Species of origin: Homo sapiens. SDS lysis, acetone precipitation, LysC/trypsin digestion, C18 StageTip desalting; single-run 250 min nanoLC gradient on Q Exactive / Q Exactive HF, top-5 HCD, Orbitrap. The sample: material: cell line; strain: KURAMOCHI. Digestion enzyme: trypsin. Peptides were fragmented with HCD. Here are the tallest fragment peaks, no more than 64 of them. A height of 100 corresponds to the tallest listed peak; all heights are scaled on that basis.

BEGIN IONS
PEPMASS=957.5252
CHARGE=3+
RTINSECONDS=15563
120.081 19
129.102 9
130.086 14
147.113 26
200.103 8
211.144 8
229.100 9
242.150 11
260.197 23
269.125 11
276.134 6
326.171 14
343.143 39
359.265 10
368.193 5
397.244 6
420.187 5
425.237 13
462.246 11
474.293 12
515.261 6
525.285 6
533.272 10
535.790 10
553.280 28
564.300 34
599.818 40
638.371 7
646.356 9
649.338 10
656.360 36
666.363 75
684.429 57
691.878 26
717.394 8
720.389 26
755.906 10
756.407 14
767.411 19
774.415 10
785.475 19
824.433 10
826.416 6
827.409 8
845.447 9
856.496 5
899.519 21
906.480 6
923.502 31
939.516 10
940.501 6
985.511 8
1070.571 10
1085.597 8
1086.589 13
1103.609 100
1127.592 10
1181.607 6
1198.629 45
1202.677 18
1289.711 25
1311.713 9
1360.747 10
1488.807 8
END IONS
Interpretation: PMNPLITGVFGAIAGAASVFGNTPLDVIK [99%]
Calculated mass: 2869.5412 Da; Protein: Tricarboxylate transport protein, mitochondrial (SLC25A1, P53007); Protein positions: 217-245; Observed mass: 2869.554 Da; Stretches of unproven order: P1-M2, P4-L5, G15-A16, F20-G21, P24-L25
Interpreted peaks:
- 120.081: immonium F
- 129.102: y1-H2O+
- 130.086: y1-NH3+
- 147.113: y1+
- 200.103: int(AGA)
- 211.144: int(PL)
- 229.100: b2+
- 242.150: int(GAI)
- 260.197: y2+
- 276.134: int(FGA)
- 326.171: int(PLD)
- 343.143: b3+
- 359.265: y3+
- 420.187: int(FGNT)
- 425.237: int(PLDV)
- 474.293: y4+
- 525.285: a5+
- 553.280: b5+
- 638.371: a6+
- 649.338: b6-NH3+
- 666.363: b6+
- 684.429: y6+
- 767.411: b7+
- 785.475: y7+
- 824.433: b8+
- 899.519: y8+
- 906.480: b9-NH3+
- 923.502: b9+
- 939.516: y9-NH3+
- 1070.571: b10+
- 1085.597: y10-H2O+
- 1086.589: y10-NH3+
- 1103.609: y10+
- 1127.592: b11+
- 1181.607: b12-NH3+
- 1198.629: b12+
- 1202.677: y11+
- 1289.711: y12+
- 1311.713: b13+
- 1360.747: y13+
- 1488.807: y15+